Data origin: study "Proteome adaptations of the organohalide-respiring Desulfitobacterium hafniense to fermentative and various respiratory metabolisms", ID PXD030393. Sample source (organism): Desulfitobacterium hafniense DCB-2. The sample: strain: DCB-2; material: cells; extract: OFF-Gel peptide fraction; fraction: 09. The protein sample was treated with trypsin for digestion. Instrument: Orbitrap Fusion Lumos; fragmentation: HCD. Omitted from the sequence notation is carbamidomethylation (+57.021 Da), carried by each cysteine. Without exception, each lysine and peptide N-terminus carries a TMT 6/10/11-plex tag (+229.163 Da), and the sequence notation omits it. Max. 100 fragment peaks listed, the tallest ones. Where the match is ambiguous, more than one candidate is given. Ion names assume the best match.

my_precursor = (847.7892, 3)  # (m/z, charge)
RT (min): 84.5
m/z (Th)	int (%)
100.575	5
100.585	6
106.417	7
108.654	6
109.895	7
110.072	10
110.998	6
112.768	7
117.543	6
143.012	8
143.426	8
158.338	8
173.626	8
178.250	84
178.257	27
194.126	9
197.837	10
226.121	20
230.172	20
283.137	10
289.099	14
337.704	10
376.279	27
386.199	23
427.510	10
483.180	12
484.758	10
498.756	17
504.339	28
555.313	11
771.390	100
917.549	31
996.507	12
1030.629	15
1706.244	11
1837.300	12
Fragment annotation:
ion	m/z
y1	376.28
y2	504.34
y6	917.55
y7	1030.63
b3	555.31
b5	771.39
b5 2+	386.20
b7	996.51
b7 2+	498.76
int(PQ)	226.12
int(QC)	289.10
imm(H)	110.07
tag ion	230.17
Peptide call: TSHTDPQCQQVIGGLWQK (confidence 0.90)
Theoretical neutral mass: 2540.3211 Da; Error: +9.7 ppm; Matched intensity: 53%; Backbone bonds with an ion: 7 of 17; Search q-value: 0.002; Protein: Transcription activator effector binding (Dhaf_0763, B8FW41); Protein positions: 20-37; Neutral mass: 2540.346 Da